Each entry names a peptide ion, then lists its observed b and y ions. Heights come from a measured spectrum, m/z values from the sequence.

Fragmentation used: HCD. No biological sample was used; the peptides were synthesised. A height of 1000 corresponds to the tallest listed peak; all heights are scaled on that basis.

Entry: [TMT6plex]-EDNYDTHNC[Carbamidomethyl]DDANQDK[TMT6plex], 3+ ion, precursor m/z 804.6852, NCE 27
mz=376.276; ab=300; assignment=y1
mz=491.303; ab=200; assignment=y2
mz=552.743; ab=300; assignment=b7(2+)
mz=609.765; ab=400; assignment=b8(2+)
mz=619.361; ab=100; assignment=y3
mz=689.780; ab=200; assignment=b9(2+)
mz=723.317; ab=200; assignment=y10(2+)
mz=733.404; ab=200; assignment=y4
mz=747.294; ab=300; assignment=b10(2+)
mz=773.841; ab=1000; assignment=y11(2+)
mz=840.326; ab=300; assignment=b12(2+)
mz=866.373; ab=600; assignment=b5
mz=897.347; ab=200; assignment=b13(2+)
mz=919.468; ab=200; assignment=y6
mz=961.376; ab=100; assignment=b14(2+)
mz=967.421; ab=200; assignment=b6
mz=1018.890; ab=300; assignment=b15(2+)
mz=1034.495; ab=100; assignment=y7
mz=1194.526; ab=100; assignment=y8
mz=1308.569; ab=100; assignment=y9

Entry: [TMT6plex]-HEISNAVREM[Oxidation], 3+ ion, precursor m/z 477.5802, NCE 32
mz=166.053; ab=60; assignment=y1
mz=184.118; ab=40; assignment=b1(2+)
mz=248.639; ab=220; assignment=b2(2+)
mz=305.182; ab=120; assignment=b3(2+)
mz=311.155; ab=10; assignment=y5(2+)
mz=348.698; ab=140; assignment=b4(2+)
mz=367.229; ab=440; assignment=b1
mz=405.719; ab=60; assignment=b5(2+)
mz=441.238; ab=60; assignment=b6(2+)
mz=451.197; ab=140; assignment=y3
mz=496.272; ab=1000; assignment=b2
mz=550.265; ab=230; assignment=y4
mz=568.822; ab=30; assignment=b8(2+)
mz=609.356; ab=160; assignment=b3
mz=621.302; ab=250; assignment=y5
mz=633.344; ab=30; assignment=b9(2+)
mz=696.388; ab=90; assignment=b4
mz=735.345; ab=210; assignment=y6
mz=810.431; ab=50; assignment=b5
mz=822.377; ab=330; assignment=y7
mz=881.468; ab=20; assignment=b6
mz=935.461; ab=20; assignment=y8

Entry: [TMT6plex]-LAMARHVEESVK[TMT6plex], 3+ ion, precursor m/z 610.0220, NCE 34
mz=343.254; ab=530; assignment=b1
mz=376.276; ab=1000; assignment=y1
mz=386.739; ab=240; assignment=b5(2+)
mz=414.291; ab=380; assignment=b2
mz=455.268; ab=70; assignment=b6(2+)
mz=460.269; ab=130; assignment=y6(2+)
mz=475.344; ab=220; assignment=y2
mz=545.332; ab=380; assignment=b3
mz=562.376; ab=430; assignment=y3
mz=569.324; ab=200; assignment=b8(2+)
mz=606.849; ab=60; assignment=y8(2+)
mz=616.369; ab=260; assignment=b4
mz=633.845; ab=230; assignment=b9(2+)
mz=677.361; ab=190; assignment=b10(2+)
mz=691.419; ab=360; assignment=y4
mz=707.887; ab=70; assignment=y10(2+)
mz=726.895; ab=110; assignment=b11(2+)
mz=743.406; ab=210; assignment=y11(2+)
mz=772.470; ab=120; assignment=b5
mz=820.461; ab=540; assignment=y5
mz=919.530; ab=350; assignment=y6
mz=1056.589; ab=250; assignment=y7
mz=1266.683; ab=60; assignment=b9

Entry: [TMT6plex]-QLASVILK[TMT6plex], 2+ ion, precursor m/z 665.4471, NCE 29
mz=358.229; ab=1000; assignment=b1
mz=376.276; ab=750; assignment=y1
mz=471.313; ab=750; assignment=b2
mz=489.360; ab=610; assignment=y2
mz=542.350; ab=660; assignment=b3
mz=602.444; ab=730; assignment=y3
mz=629.382; ab=400; assignment=b4
mz=701.512; ab=350; assignment=y4
mz=728.450; ab=540; assignment=b5
mz=788.544; ab=760; assignment=y5
mz=841.534; ab=660; assignment=b6
mz=859.581; ab=730; assignment=y6
mz=954.619; ab=430; assignment=b7
mz=972.665; ab=800; assignment=y7

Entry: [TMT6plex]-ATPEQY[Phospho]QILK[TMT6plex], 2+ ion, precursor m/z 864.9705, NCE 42
mz=301.207; ab=1000; assignment=b1
mz=376.276; ab=850; assignment=y1
mz=402.255; ab=780; assignment=b2
mz=489.360; ab=480; assignment=y2
mz=602.444; ab=180; assignment=y3
mz=628.350; ab=180; assignment=b4
mz=730.502; ab=80; assignment=y4
mz=756.409; ab=140; assignment=b5
mz=973.532; ab=30; assignment=y5
mz=999.439; ab=40; assignment=b6
mz=1127.497; ab=50; assignment=b7
mz=1240.581; ab=10; assignment=b8
mz=1327.686; ab=30; assignment=y8

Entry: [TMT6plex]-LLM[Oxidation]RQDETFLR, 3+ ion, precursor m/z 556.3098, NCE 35
mz=175.119; ab=1000; assignment=y1
mz=343.254; ab=375; assignment=b1
mz=435.271; ab=250; assignment=y3
mz=456.338; ab=500; assignment=b2
mz=501.784; ab=250; assignment=b6(2+)
mz=532.778; ab=125; assignment=y8(2+)
mz=536.319; ab=500; assignment=y4
mz=616.829; ab=250; assignment=b8(2+)
mz=665.362; ab=750; assignment=y5
mz=690.363; ab=250; assignment=b9(2+)
mz=780.389; ab=375; assignment=y6
mz=908.447; ab=125; assignment=y7

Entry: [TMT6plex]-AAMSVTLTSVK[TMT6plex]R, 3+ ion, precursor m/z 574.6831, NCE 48
mz=175.119; ab=830; assignment=y1
mz=301.207; ab=530; assignment=b1
mz=316.226; ab=40; assignment=y3(2+)
mz=372.244; ab=680; assignment=b2
mz=466.808; ab=40; assignment=y6(2+)
mz=503.285; ab=750; assignment=b3
mz=532.377; ab=40; assignment=y2
mz=590.317; ab=1000; assignment=b4
mz=689.385; ab=320; assignment=b5
mz=711.421; ab=40; assignment=y11(2+)
mz=718.477; ab=90; assignment=y4
mz=790.433; ab=270; assignment=b6
mz=819.525; ab=100; assignment=y5
mz=932.609; ab=80; assignment=y6
mz=1004.565; ab=30; assignment=b8
mz=1033.657; ab=130; assignment=y7
mz=1219.757; ab=70; assignment=y9

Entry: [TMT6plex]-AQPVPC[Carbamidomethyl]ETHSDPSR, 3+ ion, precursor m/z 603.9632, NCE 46
mz=175.119; ab=160; assignment=y1
mz=262.151; ab=10; assignment=y2
mz=301.207; ab=280; assignment=b1
mz=359.204; ab=590; assignment=y3
mz=429.266; ab=1000; assignment=b2
mz=474.231; ab=10; assignment=y4
mz=526.319; ab=70; assignment=b3
mz=561.263; ab=40; assignment=y5
mz=625.387; ab=100; assignment=b4
mz=698.322; ab=30; assignment=y6
mz=799.369; ab=20; assignment=y7
mz=928.412; ab=10; assignment=y8
mz=1185.495; ab=20; assignment=y10

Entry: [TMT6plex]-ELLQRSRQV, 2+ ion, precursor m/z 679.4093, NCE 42
mz=246.145; ab=61; assignment=y2
mz=359.213; ab=1000; assignment=b1
mz=402.246; ab=204; assignment=y3
mz=435.274; ab=143; assignment=b5(2+)
mz=472.297; ab=653; assignment=b2
mz=478.790; ab=61; assignment=b6(2+)
mz=489.278; ab=265; assignment=y4
mz=500.307; ab=347; assignment=y8(2+)
mz=556.841; ab=877; assignment=b7(2+)
mz=585.381; ab=633; assignment=b3
mz=620.870; ab=428; assignment=b8(2+)
mz=645.379; ab=82; assignment=y5
mz=713.440; ab=428; assignment=b4
mz=773.438; ab=61; assignment=y6
mz=886.522; ab=82; assignment=y7
mz=956.573; ab=122; assignment=b6
mz=999.606; ab=122; assignment=y8

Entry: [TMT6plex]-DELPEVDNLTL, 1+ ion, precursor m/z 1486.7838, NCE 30
mz=345.197; ab=240; assignment=b1
mz=474.240; ab=340; assignment=b2
mz=587.324; ab=1000; assignment=b3
mz=813.419; ab=530; assignment=b5
mz=900.467; ab=380; assignment=y8
mz=912.488; ab=540; assignment=b6
mz=1013.551; ab=80; assignment=y9
mz=1027.515; ab=910; assignment=b7
mz=1141.557; ab=420; assignment=b8
mz=1254.641; ab=730; assignment=b9
mz=1355.689; ab=260; assignment=b10

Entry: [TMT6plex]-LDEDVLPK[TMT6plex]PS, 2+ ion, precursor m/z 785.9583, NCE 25
mz=343.254; ab=77; assignment=b1
mz=458.281; ab=231; assignment=b2
mz=587.324; ab=77; assignment=b3
mz=657.413; ab=423; assignment=y4
mz=684.911; ab=1000; assignment=b8(2+)
mz=702.351; ab=269; assignment=b4
mz=733.437; ab=115; assignment=b9(2+)
mz=770.497; ab=154; assignment=y5
mz=801.419; ab=115; assignment=b5
mz=869.566; ab=154; assignment=y6
mz=914.503; ab=308; assignment=b6
mz=1113.635; ab=77; assignment=y8
mz=1228.662; ab=38; assignment=y9

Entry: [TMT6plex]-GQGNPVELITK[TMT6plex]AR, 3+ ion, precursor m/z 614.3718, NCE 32
mz=175.119; ab=280; assignment=y1
mz=246.156; ab=30; assignment=y2
mz=287.192; ab=60; assignment=b1
mz=302.211; ab=20; assignment=y3(2+)
mz=352.734; ab=60; assignment=y4(2+)
mz=409.276; ab=60; assignment=y5(2+)
mz=415.250; ab=80; assignment=b2
mz=465.819; ab=570; assignment=y6(2+)
mz=472.272; ab=60; assignment=b3
mz=530.340; ab=120; assignment=y7(2+)
mz=586.315; ab=1000; assignment=b4
mz=603.414; ab=60; assignment=y3
mz=628.400; ab=330; assignment=y9(2+)
mz=685.422; ab=50; assignment=y10(2+)
mz=704.462; ab=300; assignment=y4
mz=713.933; ab=130; assignment=y11(2+)
mz=777.962; ab=110; assignment=y12(2+)
mz=782.436; ab=110; assignment=b6
mz=798.480; ab=160; assignment=b11(2+)
mz=817.546; ab=170; assignment=y5
mz=833.998; ab=400; assignment=b12(2+)
mz=911.478; ab=440; assignment=b7
mz=930.630; ab=150; assignment=y6
mz=1024.562; ab=130; assignment=b8
mz=1059.672; ab=360; assignment=y7
mz=1137.646; ab=30; assignment=b9
mz=1158.741; ab=50; assignment=y8
mz=1255.794; ab=80; assignment=y9